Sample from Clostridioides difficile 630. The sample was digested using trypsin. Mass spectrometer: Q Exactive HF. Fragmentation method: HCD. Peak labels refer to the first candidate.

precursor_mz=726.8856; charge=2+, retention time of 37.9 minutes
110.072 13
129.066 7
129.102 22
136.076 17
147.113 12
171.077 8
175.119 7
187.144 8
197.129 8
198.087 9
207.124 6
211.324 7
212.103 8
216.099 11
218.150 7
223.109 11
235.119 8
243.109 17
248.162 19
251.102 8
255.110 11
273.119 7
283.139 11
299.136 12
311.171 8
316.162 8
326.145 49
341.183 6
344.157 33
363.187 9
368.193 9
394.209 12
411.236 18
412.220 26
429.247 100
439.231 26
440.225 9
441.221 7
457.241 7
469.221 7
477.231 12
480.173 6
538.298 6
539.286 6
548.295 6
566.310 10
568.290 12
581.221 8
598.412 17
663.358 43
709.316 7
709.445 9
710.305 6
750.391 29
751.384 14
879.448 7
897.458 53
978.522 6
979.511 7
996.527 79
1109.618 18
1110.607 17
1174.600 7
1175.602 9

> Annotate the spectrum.
Imm-H: 110.072
b2: 129.066
y1-H2O: 129.102
y1: 147.113
internal-NT-H2O: 198.087
internal-PH-CO: 207.124
internal-PN: 212.103
internal-NT: 216.099
y2: 218.150
internal-PH: 235.119
b3: 243.109
internal-GNT-H2O: 255.110
internal-GNT: 273.119
internal-PNA: 283.139
a4: 316.162
b4-H2O: 326.145
b4: 344.157
y4-H2O: 411.236
y4-NH3: 412.220
y4: 429.247
b5-H2O: 439.231
y8-H2O^2: 440.225
b5: 457.241
internal-FSPH: 469.221
b6-H2O: 538.298
b6-NH3: 539.286
y5: 566.310
y6: 663.358
y7: 750.391
y8-H2O: 879.448
y8: 897.458
y9-H2O: 978.522
y9: 996.527
y10: 1109.618

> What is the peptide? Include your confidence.
AGNTIVFSPHPNAK
Reliability: almost certain, 99%

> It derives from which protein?
Ethanolamine acetaldehyde oxydoreductase (eutE, Q187M7), residues 135 to 148.